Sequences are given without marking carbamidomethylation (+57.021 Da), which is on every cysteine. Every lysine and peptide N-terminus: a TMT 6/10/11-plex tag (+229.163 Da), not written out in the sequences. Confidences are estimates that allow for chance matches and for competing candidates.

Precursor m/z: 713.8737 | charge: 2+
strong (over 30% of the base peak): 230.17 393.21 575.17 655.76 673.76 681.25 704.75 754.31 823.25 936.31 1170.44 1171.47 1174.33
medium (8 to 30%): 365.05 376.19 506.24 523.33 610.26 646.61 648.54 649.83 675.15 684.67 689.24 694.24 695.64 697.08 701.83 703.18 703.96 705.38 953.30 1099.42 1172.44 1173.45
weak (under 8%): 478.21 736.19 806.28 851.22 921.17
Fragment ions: y(1) +K = 376.19, y(2) +F = 523.33, y(3) +S = 610.26, y(5) +GS = 754.31, y(6) +S(ph) = 921.17, b(1) +Y = 393.21, b(2) +I = 506.24, y(6)-H3PO4 = 823.25, b(3)-H3PO4 = 575.17, b(6)-H3PO4 = 806.28, b(7)-H3PO4 = 953.30, a(1) = 365.05, a(2) = 478.21, precursor-H2O^2 = 704.75
What it could be:
1. YIS(ph)GSSFK (prob. 0.98)
Modified residues: phosphorylation on S3 | Formula: C57[13C]8H102N11[15N]2O20P | Error: +1.2 ppm | Explained intensity: 37% | Bonds covered: 6 of 7 | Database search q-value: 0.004 | Protein match: Estradiol 17 beta-dehydrogenase 5 (Akr1c6, P70694) | Precursor neutral mass: 1425.733 Da

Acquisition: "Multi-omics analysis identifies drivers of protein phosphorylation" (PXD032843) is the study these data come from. Taxonomy: Mus musculus. Sample details: strain: Collaborative Cross strains (mixed in multiplex); material: liver; treatment: fasted 6 hours; extract: Fe-NTA phosphopeptide enrichment; multiplexed samples: male and female mice of 58 Collaborative Cross strains plus pooled reference. Cleaved with trypsin. The fragments were produced by CID. Low-resolution MS/MS; allow 0.5 m/z on fragment masses.